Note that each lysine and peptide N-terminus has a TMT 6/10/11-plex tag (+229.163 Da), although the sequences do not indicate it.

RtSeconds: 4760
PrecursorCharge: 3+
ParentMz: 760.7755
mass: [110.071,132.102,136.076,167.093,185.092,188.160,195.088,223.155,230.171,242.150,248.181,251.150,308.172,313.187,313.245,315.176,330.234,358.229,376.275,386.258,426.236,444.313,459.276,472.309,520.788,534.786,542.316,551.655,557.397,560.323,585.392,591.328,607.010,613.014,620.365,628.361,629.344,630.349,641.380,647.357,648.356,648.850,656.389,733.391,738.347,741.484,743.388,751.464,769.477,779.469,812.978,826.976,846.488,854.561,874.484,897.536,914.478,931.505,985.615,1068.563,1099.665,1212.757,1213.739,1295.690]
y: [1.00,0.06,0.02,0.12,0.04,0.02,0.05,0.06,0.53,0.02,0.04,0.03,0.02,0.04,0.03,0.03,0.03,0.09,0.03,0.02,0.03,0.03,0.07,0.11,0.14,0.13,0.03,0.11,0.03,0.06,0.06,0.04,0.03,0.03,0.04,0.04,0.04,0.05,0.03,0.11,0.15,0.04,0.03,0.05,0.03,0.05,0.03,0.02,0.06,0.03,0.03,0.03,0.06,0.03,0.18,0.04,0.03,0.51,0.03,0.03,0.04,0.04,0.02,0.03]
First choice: QTTSNLGHLNKPSIQAL
Estimated probability: 0.99
Other contenders: none
Modified residues: only the fixed ones
Theoretical neutral mass: 2279.3003 Da
Mass error: +1.9 ppm
Intensity explained: 80%
Protein: 26S proteasome non-ATPase regulatory subunit 14 (PSMD14, O00487)
Residues: 176-192
Precursor neutral mass: 2279.305 Da
Order taken from the database: N5-L6, P12-A16
What each peak is: y1 at 132.10; y6 at 628.36; y7 at 985.62; y8 at 1099.67; y9 at 1212.76; b1 at 358.23; b2 at 459.28; b3 at 560.32; b4 at 647.36; b6 at 874.48; b7 at 931.51; b8 at 1068.56; b8++ at 534.79; b9++ at 591.33; b10 at 1295.69; b10++ at 648.36; b11++ at 826.98; y3-H2O at 313.19; y12-H2O++ at 751.46; b3-H2O at 542.32; b4-H2O at 629.34; b5-H2O at 743.39; b7-NH3 at 914.48; a1 at 330.23; a6 at 846.49; internal GH-CO at 167.09; internal PS at 185.09; internal GH at 195.09; internal HL-CO at 223.16; internal IQ at 242.15; internal HL at 251.15; internal LGH at 308.17; internal PSIQ at 426.24; internal NK-CO at 444.31; internal NK at 472.31; internal LNK at 585.39; internal NKPS at 656.39; Imm-H at 110.07; whole tag at 230.17

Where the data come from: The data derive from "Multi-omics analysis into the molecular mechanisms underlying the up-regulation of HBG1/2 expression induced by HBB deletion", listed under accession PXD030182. The biological source of the sample is Homo sapiens. The digesting enzyme was trypsin. Acquired on LTQ Orbitrap with HCD.